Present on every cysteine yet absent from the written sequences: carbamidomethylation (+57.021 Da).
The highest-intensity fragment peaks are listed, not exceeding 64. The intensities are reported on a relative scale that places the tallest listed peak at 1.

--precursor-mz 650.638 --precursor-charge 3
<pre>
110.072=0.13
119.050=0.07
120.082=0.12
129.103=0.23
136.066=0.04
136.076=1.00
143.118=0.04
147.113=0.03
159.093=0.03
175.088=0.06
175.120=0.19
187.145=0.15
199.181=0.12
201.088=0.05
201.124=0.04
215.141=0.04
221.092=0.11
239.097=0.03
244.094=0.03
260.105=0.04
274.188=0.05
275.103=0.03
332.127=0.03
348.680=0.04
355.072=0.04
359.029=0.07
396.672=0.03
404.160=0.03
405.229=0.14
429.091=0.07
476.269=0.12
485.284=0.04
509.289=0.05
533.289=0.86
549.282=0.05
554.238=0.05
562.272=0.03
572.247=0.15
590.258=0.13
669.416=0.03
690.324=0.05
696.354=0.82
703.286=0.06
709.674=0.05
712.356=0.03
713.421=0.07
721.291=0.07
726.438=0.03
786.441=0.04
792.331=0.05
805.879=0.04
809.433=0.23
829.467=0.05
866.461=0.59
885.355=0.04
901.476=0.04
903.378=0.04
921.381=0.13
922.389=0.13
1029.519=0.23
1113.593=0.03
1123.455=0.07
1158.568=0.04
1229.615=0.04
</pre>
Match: W[+15.9949]GGSSVMAEYGLYGAMVR, fairly confident; or WGGSSVM[+15.9949]AEYGLYGAMVR, doubtful
Mods: oxidation on W1
Monoisotopic mass: 1948.8812 Da
Share of listed intensity explained: 73%
Protein: Visual system homeobox 1 (VSX1, Q9NZR4)
Residues: 226-243
Protein's organism: Homo sapiens
Precursor neutral mass: 1948.892 Da
Marked peaks for the first candidate:
<pre>
110.072=0.13 [unassigned]
119.050=0.07 [unassigned]
120.082=0.12 [unassigned]
129.103=0.23 [unassigned]
136.066=0.04 [unassigned]
136.076=1.00 [Imm-Y]
143.118=0.04 [unassigned]
147.113=0.03 [unassigned]
159.093=0.03 [Imm-W]
175.088=0.06 [a1]
175.120=0.19 [y1]
187.145=0.15 [unassigned]
199.181=0.12 [unassigned]
201.088=0.05 [internal-AE]
201.124=0.04 [unassigned]
215.141=0.04 [unassigned]
221.092=0.11 [internal-YG]
239.097=0.03 [unassigned]
244.094=0.03 [unassigned]
260.105=0.04 [b2]
274.188=0.05 [y2]
275.103=0.03 [unassigned]
332.127=0.03 [internal-MAE]
348.680=0.04 [y6^2]
355.072=0.04 [unassigned]
359.029=0.07 [unassigned]
396.672=0.03 [unassigned]
404.160=0.03 [b4]
405.229=0.14 [y3]
429.091=0.07 [unassigned]
476.269=0.12 [y4]
485.284=0.04 [unassigned]
509.289=0.05 [unassigned]
533.289=0.86 [y5]
549.282=0.05 [unassigned]
554.238=0.05 [unassigned]
562.272=0.03 [unassigned]
572.247=0.15 [b6-H2O]
590.258=0.13 [b6]
669.416=0.03 [unassigned]
690.324=0.05 [unassigned]
696.354=0.82 [y6]
703.286=0.06 [b7-H2O]
709.674=0.05 [unassigned]
712.356=0.03 [unassigned]
713.421=0.07 [unassigned]
721.291=0.07 [b7]
726.438=0.03 [unassigned]
786.441=0.04 [unassigned]
792.331=0.05 [b8]
805.879=0.04 [unassigned]
809.433=0.23 [y7]
829.467=0.05 [unassigned]
866.461=0.59 [y8]
885.355=0.04 [unassigned]
901.476=0.04 [unassigned]
903.378=0.04 [b9-H2O]
921.381=0.13 [b9]
922.389=0.13 [b9 isotope]
1029.519=0.23 [y9]
1113.593=0.03 [unassigned]
1123.455=0.07 [b11-H2O]
1158.568=0.04 [y10]
1229.615=0.04 [y11]
</pre>

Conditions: The sample under study is from Homo sapiens. The peptides result from digestion with trypsin. Which fragmentation method? HCD.